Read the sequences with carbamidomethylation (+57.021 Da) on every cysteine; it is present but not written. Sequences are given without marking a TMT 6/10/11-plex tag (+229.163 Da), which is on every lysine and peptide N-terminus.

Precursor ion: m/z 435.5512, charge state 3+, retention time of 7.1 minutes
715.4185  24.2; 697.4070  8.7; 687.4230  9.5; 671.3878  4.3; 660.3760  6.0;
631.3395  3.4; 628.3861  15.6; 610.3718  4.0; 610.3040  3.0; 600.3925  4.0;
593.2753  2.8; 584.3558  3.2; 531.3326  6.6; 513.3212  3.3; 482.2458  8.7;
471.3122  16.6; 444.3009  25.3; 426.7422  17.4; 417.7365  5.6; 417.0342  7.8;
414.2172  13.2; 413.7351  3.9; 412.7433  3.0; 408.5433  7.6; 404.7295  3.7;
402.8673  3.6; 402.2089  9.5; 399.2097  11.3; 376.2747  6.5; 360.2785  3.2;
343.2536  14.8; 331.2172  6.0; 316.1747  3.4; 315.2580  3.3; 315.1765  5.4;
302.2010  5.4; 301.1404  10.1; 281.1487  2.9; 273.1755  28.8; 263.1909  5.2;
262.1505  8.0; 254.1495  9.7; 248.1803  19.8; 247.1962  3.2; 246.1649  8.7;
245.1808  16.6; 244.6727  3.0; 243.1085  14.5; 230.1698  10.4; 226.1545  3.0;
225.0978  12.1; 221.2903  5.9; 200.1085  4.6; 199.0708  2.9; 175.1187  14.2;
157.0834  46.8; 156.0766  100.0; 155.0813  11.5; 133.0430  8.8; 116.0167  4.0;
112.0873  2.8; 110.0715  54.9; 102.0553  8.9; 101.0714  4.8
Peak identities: 101.0714 = immonium Q, 110.0715 = immonium H, 112.0873 = immonium R-NH3, 133.0430 = immonium C(cam), 175.1187 = y1, 200.1085 = y3²⁺, 230.1698 = intact tag, 262.1505 = y2, 315.2580 = a1, 343.2536 = b1, 399.2097 = y3, 414.2172 = precursor-CH4SO³⁺, 471.3122 = b2, 482.2458 = y4-CH4SO, 610.3040 = y5-CH4SO, 631.3395 = b3
Peptide call: LQCQM(ox)HSR (confidence 0.99)
Modified residues: oxidation on M5; Calculated monoisotopic mass: 1303.6328 Da; Share of listed intensity explained: 26%; Backbone bonds with an ion: 6 of 7; Order not shown by the fragments: Q4-M5

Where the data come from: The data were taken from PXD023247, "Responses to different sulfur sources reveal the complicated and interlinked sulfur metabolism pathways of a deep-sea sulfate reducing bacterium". Organism of origin: Oceanidesulfovibrio marinus. The sample: run type: fraction series; strain: CS1; material: cells. The peptides result from digestion with trypsin. Tandem mass spectra were obtained on Q Exactive Plus by means of HCD fragmentation.